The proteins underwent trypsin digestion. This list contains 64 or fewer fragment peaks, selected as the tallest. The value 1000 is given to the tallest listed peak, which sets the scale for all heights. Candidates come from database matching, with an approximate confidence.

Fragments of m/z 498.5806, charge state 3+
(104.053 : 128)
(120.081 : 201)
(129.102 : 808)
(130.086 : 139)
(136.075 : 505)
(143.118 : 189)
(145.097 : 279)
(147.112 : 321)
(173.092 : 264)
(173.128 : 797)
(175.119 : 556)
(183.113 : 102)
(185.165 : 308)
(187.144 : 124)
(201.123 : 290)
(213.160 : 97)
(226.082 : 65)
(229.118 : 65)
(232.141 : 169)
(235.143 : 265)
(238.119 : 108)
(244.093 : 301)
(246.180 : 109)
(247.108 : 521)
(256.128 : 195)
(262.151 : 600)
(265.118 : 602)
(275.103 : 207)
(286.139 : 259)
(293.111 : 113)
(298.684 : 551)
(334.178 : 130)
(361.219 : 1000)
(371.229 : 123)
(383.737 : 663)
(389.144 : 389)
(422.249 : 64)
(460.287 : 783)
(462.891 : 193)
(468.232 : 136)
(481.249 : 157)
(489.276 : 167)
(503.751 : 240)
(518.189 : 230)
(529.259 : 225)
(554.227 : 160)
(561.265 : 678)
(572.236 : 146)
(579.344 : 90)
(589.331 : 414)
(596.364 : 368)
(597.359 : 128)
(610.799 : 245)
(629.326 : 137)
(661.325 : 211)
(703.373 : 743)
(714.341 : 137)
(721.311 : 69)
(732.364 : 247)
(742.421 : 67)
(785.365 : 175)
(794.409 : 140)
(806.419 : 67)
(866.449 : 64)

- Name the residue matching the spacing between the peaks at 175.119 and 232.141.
  Delta = 57.022; match: glycine (G) (residue mass 57.021).

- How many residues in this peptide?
  14 amino acid residues.

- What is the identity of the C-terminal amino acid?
  Arginine, symbol R.

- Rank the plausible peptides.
  ATTVDAEGM(ox)IKEGR
ID confidence: firm
Could also be: nothing close

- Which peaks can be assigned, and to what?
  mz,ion
104.053,immonium M
145.097,a2
173.092,b2
175.119,y1
232.141,y2
256.128,b3-H2O
468.232,y8++
489.276,y4
503.751,y9++
561.265,y10++
610.799,y11++
629.326,y12-CH4SO++
661.325,y12++
732.364,y6-NH3
742.421,y7-CH4SO
806.419,y7

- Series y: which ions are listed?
  y1, y2, y4, y7, y8, y9, y10, y11 and y12.

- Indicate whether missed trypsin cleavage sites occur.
  It contains 1, located after K11.

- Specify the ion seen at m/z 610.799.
  The peak at m/z 610.799 is the ion y11++, which here means the last 11 residues (VDAEGMIKEGR), charge 2+.